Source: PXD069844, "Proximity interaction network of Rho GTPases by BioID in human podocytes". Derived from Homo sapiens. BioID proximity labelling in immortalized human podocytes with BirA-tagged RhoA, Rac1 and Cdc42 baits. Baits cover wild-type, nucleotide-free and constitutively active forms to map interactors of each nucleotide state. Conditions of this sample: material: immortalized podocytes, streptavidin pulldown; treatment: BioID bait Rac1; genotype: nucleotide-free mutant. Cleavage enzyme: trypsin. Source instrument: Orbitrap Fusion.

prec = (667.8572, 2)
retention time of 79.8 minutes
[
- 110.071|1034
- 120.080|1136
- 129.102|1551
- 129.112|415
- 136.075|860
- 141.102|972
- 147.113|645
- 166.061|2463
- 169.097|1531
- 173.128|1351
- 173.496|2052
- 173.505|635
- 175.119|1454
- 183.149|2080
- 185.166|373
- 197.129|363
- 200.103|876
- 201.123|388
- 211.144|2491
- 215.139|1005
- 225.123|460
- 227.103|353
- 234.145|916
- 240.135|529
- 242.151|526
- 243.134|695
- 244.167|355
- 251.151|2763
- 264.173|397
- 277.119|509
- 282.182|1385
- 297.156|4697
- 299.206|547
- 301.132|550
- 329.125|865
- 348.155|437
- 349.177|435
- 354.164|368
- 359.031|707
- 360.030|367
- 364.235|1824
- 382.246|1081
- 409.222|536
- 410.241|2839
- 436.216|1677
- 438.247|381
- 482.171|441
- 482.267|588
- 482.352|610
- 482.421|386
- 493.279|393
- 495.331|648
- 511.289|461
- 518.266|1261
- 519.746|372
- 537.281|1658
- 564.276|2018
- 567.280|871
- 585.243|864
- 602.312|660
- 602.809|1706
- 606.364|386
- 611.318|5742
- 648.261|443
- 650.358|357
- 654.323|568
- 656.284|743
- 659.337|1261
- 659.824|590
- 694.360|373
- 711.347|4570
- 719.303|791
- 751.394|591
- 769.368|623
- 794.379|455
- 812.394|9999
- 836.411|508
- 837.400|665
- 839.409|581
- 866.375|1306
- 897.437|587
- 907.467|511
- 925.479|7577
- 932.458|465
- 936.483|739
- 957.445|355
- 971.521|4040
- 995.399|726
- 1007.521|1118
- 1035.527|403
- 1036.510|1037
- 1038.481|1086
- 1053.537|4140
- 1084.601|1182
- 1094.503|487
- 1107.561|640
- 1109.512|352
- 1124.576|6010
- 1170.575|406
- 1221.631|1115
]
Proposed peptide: LPAQLTFQSSSR (confidence 99%)
Modifications: none | Formula: C58H95N17O19 | Explained intensity: 57% | Source protein: Limbin (EVC2, Q86UK5) | Protein's organism: Homo sapiens | Order not shown by the fragments: none
Annotated peaks:
| m/z | ion |
|---|---|
| 812.394 | y7 |
| 925.479 | y8 |
| 1124.576 | y10 |
| 611.318 | y11^2 |
| 297.156 | int(PAQ) |
| 711.347 | y6 |
| 1053.537 | y9 |
| 410.241 | b4 |
| 211.144 | b2 |
| 183.149 | a2 |
| 564.276 | y5 |
| 602.809 | y11-NH3^2 |
| 436.216 | y4 |
| 169.097 | int(PA) |
| 175.119 | y1 |
| 282.182 | b3 |
| 518.266 | y9-H2O^2 |
| 120.080 | imm. F |
| 1221.631 | y11 |
| 382.246 | a4 |
| 1036.510 | y9-NH3 |
| 215.139 | int(LT) |
| 141.102 | int(PA-CO) |
| 200.103 | int(AQ) |
| 602.312 | y11-H2O^2 |
| 242.151 | int(QL) |
| 907.467 | y8-H2O |
| 511.289 | int(PAQLT) |
| 794.379 | y7-H2O |
| 1035.527 | y9-H2O |
| 264.173 | b3-H2O |
| 606.364 | b6-H2O |
| 197.129 | int(LT-H2O) |